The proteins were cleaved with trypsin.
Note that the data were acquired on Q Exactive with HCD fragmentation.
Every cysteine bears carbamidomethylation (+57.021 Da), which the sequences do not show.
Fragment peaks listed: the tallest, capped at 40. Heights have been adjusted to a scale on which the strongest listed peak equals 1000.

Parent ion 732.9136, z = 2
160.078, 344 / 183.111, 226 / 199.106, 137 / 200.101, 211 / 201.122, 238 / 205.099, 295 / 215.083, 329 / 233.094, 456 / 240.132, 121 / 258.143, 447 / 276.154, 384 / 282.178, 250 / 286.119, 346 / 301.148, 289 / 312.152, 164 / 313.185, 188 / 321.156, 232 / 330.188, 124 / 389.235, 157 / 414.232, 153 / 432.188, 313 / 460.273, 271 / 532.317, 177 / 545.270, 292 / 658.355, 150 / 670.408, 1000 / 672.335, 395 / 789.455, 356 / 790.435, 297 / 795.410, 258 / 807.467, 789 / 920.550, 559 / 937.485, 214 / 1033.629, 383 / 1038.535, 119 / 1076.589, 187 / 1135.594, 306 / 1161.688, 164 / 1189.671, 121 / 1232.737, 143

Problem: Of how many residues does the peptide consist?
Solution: Length: 13 residues.

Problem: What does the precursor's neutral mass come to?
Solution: Result 1463.813 Da; calc: (m/z − 1.00728) × 2.

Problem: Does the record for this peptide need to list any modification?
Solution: No modification to report.

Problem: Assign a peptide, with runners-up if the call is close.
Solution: MTAQLIHPIAIEK
Reliability: near certain, 99%

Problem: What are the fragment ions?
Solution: internal AQ at 200.10, a2+ at 205.10, b2-H2O+ at 215.08, b2+ at 233.09, y2-H2O+ at 258.14, y2+ at 276.15, internal PIA at 282.18, b3-H2O+ at 286.12, internal TAQ at 301.15, internal AQL at 313.19, y3+ at 389.24, internal TAQL at 414.23, b4+ at 432.19, y4+ at 460.27, b5+ at 545.27, b6+ at 658.36, y6+ at 670.41, y7-H2O+ at 789.46, y7-NH3+ at 790.44, b7+ at 795.41, y7+ at 807.47, y8+ at 920.55, y9+ at 1033.63, b10+ at 1076.59, y10+ at 1161.69, b11+ at 1189.67, y11+ at 1232.74